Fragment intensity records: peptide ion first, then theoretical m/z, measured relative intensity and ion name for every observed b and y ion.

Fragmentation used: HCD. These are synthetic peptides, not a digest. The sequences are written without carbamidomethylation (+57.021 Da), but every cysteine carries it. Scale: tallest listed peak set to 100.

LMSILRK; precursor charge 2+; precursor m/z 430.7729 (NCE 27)
147.113	1.8 [y1]
245.132	15.1 [b2]
265.195	0.2 [y4^2]
303.214	2.4 [y2]
308.711	7.8 [y5^2]
332.164	3.6 [b3]
357.720	0.7 [b6^2]
374.231	16.0 [y6^2]
416.298	8.1 [y3]
445.248	0.3 [b4]
529.382	7.7 [y4]
616.414	100.0 [y5]
714.433	1.7 [b6]
747.455	20.4 [y6]

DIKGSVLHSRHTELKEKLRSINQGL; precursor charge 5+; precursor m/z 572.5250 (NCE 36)
132.102	100.0 [y1]
189.123	60.3 [y2]
229.118	15.5 [b2]
317.182	3.1 [y3]
357.213	5.3 [b3]
414.235	8.2 [b4]
431.225	3.3 [y4]
487.592	7.7 [b13^3]
501.267	7.4 [b5]
525.286	4.9 [b14^3]
547.309	6.1 [b10^2]
567.985	6.7 [b15^3]
579.336	26.8 [y10^2]
589.336	4.8 [y15^3]
600.335	16.2 [b6]
610.999	9.2 [b16^3]
641.369	10.2 [y16^3]
653.697	9.7 [b17^3]
666.363	4.7 [b12^2]
670.380	3.5 [y17^3]
713.419	3.7 [b7]
730.884	12.0 [b13^2]
743.426	6.8 [b19^3]
772.436	44.9 [b20^3]
787.426	8.1 [b14^2]
787.442	8.1 [y7]
810.131	6.0 [b21^3]
834.802	6.6 [y22^3]
848.145	7.3 [b22^3]
915.995	6.6 [b16^2]
1093.611	5.0 [b10]

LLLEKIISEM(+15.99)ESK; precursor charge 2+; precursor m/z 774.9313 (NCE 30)
147.113	12.5 [y1]
227.175	100.0 [b2]
234.145	33.3 [y2]
340.259	32.2 [b3]
363.187	9.8 [y3]
469.302	32.1 [b4]
510.223	14.6 [y4]
540.784	23.3 [y9^2]
593.841	1.6 [b10^2]
597.397	27.6 [b5]
605.305	17.7 [y10^2]
639.265	11.3 [y5]
661.847	70.0 [y11^2]
710.481	56.9 [b6]
718.389	29.6 [y12^2]
726.297	68.8 [y6]
823.565	28.3 [b7]
839.382	93.1 [y7]
910.597	6.7 [b8]
952.466	82.0 [y8]
1039.640	5.9 [b9]
1080.561	53.4 [y9]
1209.603	35.5 [y10]
1315.718	4.6 [b11]
1322.687	19.1 [y11]
1402.750	2.4 [b12]

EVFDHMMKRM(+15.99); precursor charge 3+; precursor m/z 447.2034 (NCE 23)
166.053	38.2 [y1]
229.118	8.3 [b2]
356.669	3.1 [y5^2]
425.198	21.1 [y6^2]
482.712	34.0 [y7^2]
556.246	100.0 [y8^2]
605.780	5.4 [y9^2]

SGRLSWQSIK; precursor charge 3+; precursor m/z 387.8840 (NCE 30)
145.061	3.9 [b2]
147.113	100.0 [y1]
260.197	22.2 [y2]
301.162	7.1 [b3]
347.229	27.5 [y3]
475.287	19.4 [y4]
501.278	33.9 [b5]
537.806	12.1 [y9^2]
661.367	4.0 [y5]
687.357	7.3 [b6]

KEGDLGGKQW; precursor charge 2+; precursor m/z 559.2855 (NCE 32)
205.097	56.6 [y1]
258.145	12.5 [b2]
430.193	64.7 [b4]
457.241	35.3 [b9^2]
461.251	8.0 [y3]
518.272	7.7 [y4]
543.277	18.2 [b5]
575.294	21.1 [y5]
600.299	6.3 [b6]
657.320	29.0 [b7]
688.378	49.5 [y6]
785.415	100.0 [b8]
803.405	8.7 [y7]
860.426	36.2 [y8]
913.474	21.2 [b9]
989.469	25.7 [y9]

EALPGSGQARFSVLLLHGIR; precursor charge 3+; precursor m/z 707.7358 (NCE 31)
175.119	3.7 [y1]
201.087	22.0 [b2]
241.645	1.0 [y4^2]
298.187	1.0 [y5^2]
314.171	2.5 [b3]
345.224	2.6 [y3]
354.729	0.9 [y6^2]
482.283	4.3 [y4]
595.367	4.6 [y5]
707.378	3.2 [b14^2]
783.965	3.2 [y14^2]
821.536	2.1 [y7]
827.481	5.1 [y15^2]
855.992	16.0 [y16^2]
904.518	100.0 [y17^2]
961.060	1.4 [y18^2]

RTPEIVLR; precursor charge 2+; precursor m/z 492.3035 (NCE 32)
175.119	100.0 [y1]
242.629	0.7 [b4^2]
258.156	12.1 [b2]
288.203	5.2 [y2]
299.171	2.3 [b5^2]
348.706	3.4 [b6^2]
363.729	19.3 [y6^2]
387.271	5.1 [y3]
405.248	2.2 [b7^2]
414.253	3.6 [y7^2]
500.355	33.7 [y4]
597.336	35.3 [b5]
629.398	7.0 [y5]
696.404	46.9 [b6]
726.451	63.9 [y6]
809.488	37.7 [b7]
827.499	40.9 [y7]

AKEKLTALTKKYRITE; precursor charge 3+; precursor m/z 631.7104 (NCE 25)
148.060	15.2 [y1]
200.139	35.7 [b2]
249.108	3.7 [y2]
329.182	15.0 [b3]
405.229	12.8 [y6^2]
428.269	3.0 [b8^2]
457.277	7.0 [b4]
469.277	10.6 [y7^2]
478.792	3.9 [b9^2]
518.293	2.7 [y4]
519.801	11.2 [y8^2]
542.840	15.5 [b10^2]
570.361	3.6 [b5]
576.343	3.6 [y9^2]
606.887	27.5 [b11^2]
611.861	5.0 [y10^2]
662.385	17.1 [y11^2]
671.409	1.8 [b6]
681.357	27.6 [y5]
688.419	3.2 [b12^2]
718.927	30.3 [y12^2]
742.446	3.4 [b7]
766.470	1.7 [b13^2]
782.975	30.3 [y13^2]
809.452	19.8 [y6]
847.496	100.0 [y14^2]
855.530	7.1 [b8]
937.547	6.0 [y7]
956.578	6.2 [b9]
1038.594	4.2 [y8]
1084.672	2.2 [b10]

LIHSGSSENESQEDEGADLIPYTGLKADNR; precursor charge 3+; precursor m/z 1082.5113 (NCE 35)
175.119	5.3 [y1]
227.175	1.1 [b2]
289.162	54.7 [y2]
364.234	14.1 [b3]
387.217	1.0 [y7^2]
404.189	3.3 [y3]
437.741	4.7 [y8^2]
451.266	3.7 [b4]
475.226	8.5 [y4]
508.288	1.6 [b5]
519.272	3.1 [y9^2]
527.744	1.1 [b10^2]
567.799	14.3 [y10^2]
595.320	3.2 [b6]
603.321	9.6 [y5]
624.341	1.6 [y11^2]
682.352	2.6 [b7]
716.405	3.2 [y6]
773.426	13.0 [y7]
811.394	5.1 [b8]
874.474	15.8 [y8]
925.437	7.5 [b9]
1037.537	8.9 [y9]
1054.480	12.6 [b10]
1056.472	1.4 [b20^2]
1134.590	100.0 [y10]
1141.512	4.5 [b11]
1247.674	6.7 [y11]
1269.571	3.9 [b12]
1360.758	2.8 [y12]
1398.613	3.1 [b13]
1475.785	2.0 [y13]
1513.640	2.5 [b14]
1603.844	1.6 [y15]
1885.768	1.0 [b18]

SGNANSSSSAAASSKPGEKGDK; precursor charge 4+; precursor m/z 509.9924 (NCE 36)
145.061	12.3 [b2]
147.113	10.6 [y1]
259.104	16.1 [b3]
319.161	13.2 [y3]
330.141	12.2 [b4]
444.184	6.9 [b5]
447.256	8.3 [y4]
516.770	30.0 [y10^2]
552.288	37.5 [y11^2]
587.807	31.9 [y12^2]
623.325	13.0 [y13^2]
633.320	8.8 [y6]
666.841	13.2 [y14^2]
710.357	11.7 [y15^2]
730.373	100.0 [y7]
753.873	4.6 [y16^2]
797.389	4.3 [y17^2]
858.468	9.6 [y8]
945.500	12.2 [y9]
1032.532	18.8 [y10]
1103.569	11.4 [y11]